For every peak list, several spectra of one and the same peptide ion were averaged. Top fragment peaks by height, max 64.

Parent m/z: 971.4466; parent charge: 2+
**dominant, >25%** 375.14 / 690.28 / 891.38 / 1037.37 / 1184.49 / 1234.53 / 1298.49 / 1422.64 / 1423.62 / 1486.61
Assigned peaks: y3 at 375.14 | y6 at 690.28 | y9 at 1037.37 | y10 at 1184.49 | y11 at 1298.49 | y13 at 1486.61 | b11-18 at 1234.53
Proposed peptides: {"VDQLSTNFM[Oxidation]AEEADSLR": 0.90}
Molecular formula: C80H128N22O32S

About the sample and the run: Sampled organism(s): Zea mays. Fragmentation technique: HCD. Fragment masses are of low resolution, good to about 0.5 m/z.